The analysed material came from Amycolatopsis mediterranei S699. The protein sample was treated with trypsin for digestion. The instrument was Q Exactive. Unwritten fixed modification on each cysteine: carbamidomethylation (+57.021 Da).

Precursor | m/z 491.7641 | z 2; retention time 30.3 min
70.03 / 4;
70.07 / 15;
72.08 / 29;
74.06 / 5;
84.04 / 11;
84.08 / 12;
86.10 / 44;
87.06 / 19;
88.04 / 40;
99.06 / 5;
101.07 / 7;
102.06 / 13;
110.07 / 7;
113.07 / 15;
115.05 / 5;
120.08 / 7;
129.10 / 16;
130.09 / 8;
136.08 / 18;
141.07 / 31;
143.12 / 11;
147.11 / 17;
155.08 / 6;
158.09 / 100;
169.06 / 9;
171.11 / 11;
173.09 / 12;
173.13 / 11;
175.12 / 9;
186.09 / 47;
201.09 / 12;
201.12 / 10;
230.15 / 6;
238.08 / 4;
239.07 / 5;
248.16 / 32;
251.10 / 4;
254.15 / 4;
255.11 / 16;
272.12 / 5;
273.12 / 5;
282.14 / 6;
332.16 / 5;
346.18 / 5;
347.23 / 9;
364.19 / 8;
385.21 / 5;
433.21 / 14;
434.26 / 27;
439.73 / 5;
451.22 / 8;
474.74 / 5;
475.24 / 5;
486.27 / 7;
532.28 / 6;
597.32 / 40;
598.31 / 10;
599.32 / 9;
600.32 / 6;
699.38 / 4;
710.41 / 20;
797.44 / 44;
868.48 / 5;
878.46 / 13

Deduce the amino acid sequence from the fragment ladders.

Precursor record: m/z 491.7641 | charge 2+ | neutral mass 981.514 Da.

The y series goes from the C-terminus, and its starting value is water plus a proton (19.018):
y1 147.11: +128.09 = K
y2 248.16: +101.05 = T
y3 347.23: +99.07 = V
y4 434.26: +87.03 = S
y5 597.32: +163.06 = Y
y6 710.41: +113.09 = L/I
y7 797.44: +87.03 = S
y8 868.48: +71.04 = A
MH+ minus the last y ion: 114.04 = N

Starting from a proton (1.007), the b series reads from the N-terminus:
b2 186.09: +185.08 = a gap, perhaps A + N, or G + Q
b3 273.12: +87.03 = S

The peptide assignment is NASLYSVTK, for which the calculated mass is 981.513 Da. Caveat: nothing in these steps tells L from I.

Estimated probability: 0.99
Fragment annotation: imm. V (72.08) | imm. T (74.06) | imm. K-17 (84.08) | imm. L/I (86.10) | a1 (87.06) | y1-18 (129.10) | y1-17 (130.09) | imm. Y (136.08) | y1 (147.11) | a2 (158.09) | b2-17 (169.06) | int. SL-28 (173.13) | b2 (186.09) | int. SL (201.12) | y2-18 (230.15) | y2 (248.16) | int. YS (251.10) | b3-18 (255.11) | b3 (273.12) | int. SLY-18 (346.18) | y3 (347.23) | int. SLY (364.19) | y4 (434.26) | int. SLYS (451.22) | y5 (597.32) | y6 (710.41) | y7 (797.44) | y8 (868.48)